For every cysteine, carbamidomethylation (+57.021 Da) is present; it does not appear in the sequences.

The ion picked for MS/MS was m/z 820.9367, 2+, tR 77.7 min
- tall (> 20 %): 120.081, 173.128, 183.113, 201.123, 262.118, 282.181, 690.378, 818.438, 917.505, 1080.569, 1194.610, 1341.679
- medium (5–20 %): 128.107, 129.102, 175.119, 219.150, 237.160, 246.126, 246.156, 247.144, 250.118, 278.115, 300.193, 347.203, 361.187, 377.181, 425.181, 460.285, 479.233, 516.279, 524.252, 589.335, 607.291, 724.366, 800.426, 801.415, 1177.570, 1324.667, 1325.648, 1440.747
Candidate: VTVFNYVQTELTAR
Confidence: firm, 99%
Mods: none; Theoretical neutral mass: 1639.8570 Da; Error: +1.1 ppm; Matched intensity: 90%; Protein: NTR domain-containing protein (DPMN_172131, A0A9D4E2J1); Protein's organism: Dreissena polymorpha; Observed mass: 1639.859 Da; Order not shown by the fragments: V1-T2
Peaks accounted for: 917.505 (y8), 1194.610 (y10), 1341.679 (y11), 818.438 (y7), 1080.569 (y9), 282.181 (b3-18), 183.113 (b2-18), 690.378 (y6), 201.123 (b2), 120.081 (imm. F), 173.128 (a2), 262.118 (int. FN), 460.285 (y4), 175.119 (y1), 801.415 (y7-17), 347.203 (y3), 425.181 (int. FNY), 800.426 (y7-18), 219.150 (int. VF-28), 1440.747 (y12), 589.335 (y5), 361.187 (int. VFN), 250.118 (int. NY-28), 246.156 (y2), 247.144 (int. VF), 524.252 (int. VFNY), 377.181 (int. NYV), 278.115 (int. NY), 724.366 (b6), 300.193 (b3)

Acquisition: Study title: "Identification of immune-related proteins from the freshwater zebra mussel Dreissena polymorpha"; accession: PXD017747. Sample from Dreissena polymorpha. For digestion, trypsin was used. Instrument: Q Exactive HF.